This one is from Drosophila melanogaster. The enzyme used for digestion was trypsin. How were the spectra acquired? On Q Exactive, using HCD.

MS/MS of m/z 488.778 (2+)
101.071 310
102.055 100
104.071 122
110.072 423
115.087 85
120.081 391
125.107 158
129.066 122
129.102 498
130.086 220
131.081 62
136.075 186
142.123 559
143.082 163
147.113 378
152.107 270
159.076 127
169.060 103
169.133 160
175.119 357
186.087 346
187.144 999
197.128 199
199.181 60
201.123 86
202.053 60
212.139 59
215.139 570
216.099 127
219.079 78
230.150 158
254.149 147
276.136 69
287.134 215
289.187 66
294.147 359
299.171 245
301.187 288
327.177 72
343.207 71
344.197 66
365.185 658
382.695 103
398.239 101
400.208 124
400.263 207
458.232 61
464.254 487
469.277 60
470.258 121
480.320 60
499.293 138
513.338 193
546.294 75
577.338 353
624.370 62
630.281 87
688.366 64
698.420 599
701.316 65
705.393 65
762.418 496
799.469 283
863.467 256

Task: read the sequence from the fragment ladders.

The precursor at m/z 488.778, charge 2+, has a neutral mass of 975.541 Da.

The y series is read from the C-terminus and starts from water plus a proton (19.018):
y1 147.113: +128.095 = K
y2 294.147: +147.034 = M(+15.99)
y3 365.185: +71.038 = A
y4 464.254: +99.069 = V
y5 577.338: +113.084 = L/I
y6 705.393: +128.055 = Q
y7 762.418: +57.025 = G
y8 863.467: +101.049 = T
From the final y ion to the full peptide (MH+): 113.08 = L/I

Peptide match LTGQIVAM[Oxidation]K; calc. mass 975.542 Da. The masses do not tell L from I, so that choice is not read from the ladders.

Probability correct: 99%
Assignments: 187.144 is a(2), 365.185 is y(3), 698.420 is y(7)-CH4SO, 215.139 is b(2), 129.102 is y(1)-H2O, 762.418 is y(7), 464.254 is y(4), 147.113 is y(1), 294.147 is y(2), 577.338 is y(5), 101.071 is imm. Q, 301.187 is y(3)-CH4SO, 799.469 is y(8)-CH4SO, 863.467 is y(8), 299.171 is int(GQI), 130.086 is y(1)-NH3, 287.134 is int(TGQ), 197.128 is b(2)-H2O, 513.338 is y(5)-CH4SO, 230.150 is y(2)-CH4SO, 254.149 is b(3)-H2O, 398.239 is int(GQIV), 276.136 is y(2)-H2O, 705.393 is y(6), 688.366 is y(6)-NH3